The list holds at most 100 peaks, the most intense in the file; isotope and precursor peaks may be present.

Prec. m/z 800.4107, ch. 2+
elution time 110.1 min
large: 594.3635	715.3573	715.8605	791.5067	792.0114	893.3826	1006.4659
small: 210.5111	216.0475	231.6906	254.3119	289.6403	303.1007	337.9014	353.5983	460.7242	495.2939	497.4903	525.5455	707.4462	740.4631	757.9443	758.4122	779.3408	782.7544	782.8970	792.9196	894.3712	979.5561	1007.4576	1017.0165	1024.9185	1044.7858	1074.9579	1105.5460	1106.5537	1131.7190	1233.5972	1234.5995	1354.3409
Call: GLPVGAVINCADNTGAK
P(correct): 90%
Alternative assignments: none close
Chemical formula: C67H114N20O23S; Precursor mass error: -1.1 ppm; Intensity explained: 60%; From protein: Large ribosomal subunit protein uL14 (RPL23, P62829); Protein positions: 19-35; Species: Homo sapiens; Neutral mass: 1598.807 Da
What each peak is:
779.3408,y8
893.3826,y9
1006.4659,y10
1105.5460,y11
1233.5972,y13
715.3573,y15^2
495.2939,b6
594.3635,b7
707.4462,b8
715.8605,y15^2 iso1
1106.5537,y11 iso1
1234.5995,y13 iso1

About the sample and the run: Organism of origin: Homo sapiens. The spectra come from peptides that were not subjected to protease digestion. Fragmentation was carried out by CID.